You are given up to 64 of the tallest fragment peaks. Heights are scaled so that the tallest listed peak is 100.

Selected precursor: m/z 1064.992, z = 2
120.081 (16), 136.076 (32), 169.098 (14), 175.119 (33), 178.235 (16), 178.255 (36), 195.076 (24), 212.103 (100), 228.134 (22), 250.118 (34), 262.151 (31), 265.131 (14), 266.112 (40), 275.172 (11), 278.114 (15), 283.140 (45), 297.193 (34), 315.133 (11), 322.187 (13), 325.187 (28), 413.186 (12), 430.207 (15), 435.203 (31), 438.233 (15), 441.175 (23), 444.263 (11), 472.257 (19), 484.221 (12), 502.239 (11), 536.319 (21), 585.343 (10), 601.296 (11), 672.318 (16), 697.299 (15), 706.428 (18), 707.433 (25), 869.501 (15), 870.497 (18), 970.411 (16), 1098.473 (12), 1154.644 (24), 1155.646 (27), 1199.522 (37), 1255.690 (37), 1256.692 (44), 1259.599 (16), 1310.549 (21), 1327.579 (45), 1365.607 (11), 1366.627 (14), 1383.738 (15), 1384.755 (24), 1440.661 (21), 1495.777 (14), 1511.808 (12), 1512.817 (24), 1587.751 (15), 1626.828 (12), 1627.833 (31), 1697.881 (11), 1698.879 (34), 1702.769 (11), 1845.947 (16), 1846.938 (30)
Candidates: {"INAGADFIQTQC(+57.02)IFDMER": "99%"}
PTMs: carbamidomethylation on C12
Chemical formula: C91H141N25O30S2
Cleavages seen: 10 of 17
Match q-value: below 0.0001
Precursor neutral mass: 2127.969 Da
Peak assignments: 120.081 (F immonium); 175.119 (y(1)); 228.134 (b(2)); 315.133 (internal AGAD); 435.203 (y(3)); 697.299 (y(5)); 970.411 (y(7)); 1098.473 (y(8)); 1199.522 (y(9)); 1310.549 (y(10)-NH3); 1327.579 (y(10)); 1440.661 (y(11)); 1702.769 (y(13))
Likely also present: NPAFADQQTGNLYGITIFR [z=2] - 212.103 (b(2)); 283.140 (b(3)); 322.187 (y(2)); 430.207 (b(4)); 536.319 (y(4)); 706.428 (y(6))

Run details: Organism: Moorella thermoacetica ATCC 39073. Sample conditions: strain: ATCC 39073. Digest: trypsin. Instrument and fragmentation method: Orbitrap Fusion Lumos, HCD.